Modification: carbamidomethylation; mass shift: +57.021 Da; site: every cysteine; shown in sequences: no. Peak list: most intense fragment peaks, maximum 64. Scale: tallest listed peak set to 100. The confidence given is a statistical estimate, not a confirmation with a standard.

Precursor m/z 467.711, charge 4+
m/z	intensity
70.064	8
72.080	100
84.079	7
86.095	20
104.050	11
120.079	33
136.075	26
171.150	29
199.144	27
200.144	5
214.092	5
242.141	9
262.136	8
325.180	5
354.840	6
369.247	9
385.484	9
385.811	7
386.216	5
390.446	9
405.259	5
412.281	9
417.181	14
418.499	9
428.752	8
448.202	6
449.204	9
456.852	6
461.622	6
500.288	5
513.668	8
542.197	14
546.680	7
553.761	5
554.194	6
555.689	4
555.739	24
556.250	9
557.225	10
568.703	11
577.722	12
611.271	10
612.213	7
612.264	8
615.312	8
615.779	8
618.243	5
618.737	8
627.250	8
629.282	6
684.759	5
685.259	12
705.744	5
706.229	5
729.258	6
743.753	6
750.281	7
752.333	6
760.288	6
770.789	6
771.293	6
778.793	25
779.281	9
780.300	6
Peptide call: VVIGMDVAASEFYGEDK + a potassium ion in place of a proton (+37.956 Da) (site open) (high)
Protein: phosphopyruvate hydratase (L484_003561, W9RDF9); Position in protein: 245-261; Measured neutral mass: 1866.815 Da
Annotated peaks: 72.080 -> immonium V; 84.079 -> immonium K-NH3; 86.095 -> immonium L/I; 104.050 -> immonium M; 120.079 -> immonium F; 136.075 -> immonium Y; 171.150 -> a2; 199.144 -> b2; 200.144 -> b2 M+1; 262.136 -> y2; 369.247 -> b4; 448.202 -> y4; 500.288 -> b5; 542.197 -> y9 2+; 577.722 -> y10 2+; 611.271 -> y5; 615.312 -> b6; 618.243 -> y11-H2O 2+; 618.737 -> y11-NH3 2+; 627.250 -> y11 2+; 684.759 -> y12 2+; 750.281 -> y13 2+; 778.793 -> y14 2+

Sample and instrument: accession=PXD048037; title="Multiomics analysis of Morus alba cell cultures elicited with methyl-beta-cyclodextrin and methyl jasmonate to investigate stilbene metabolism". This one is from Morus alba. Sample conditions: material: suspension culture cells; extract: total protein, phenol extraction, tryptic digest; time: 72 h. Proteins were cut into peptides with trypsin. Instrument = 6550 iFunnel Q-TOF LC/MS; fragmentation = CID.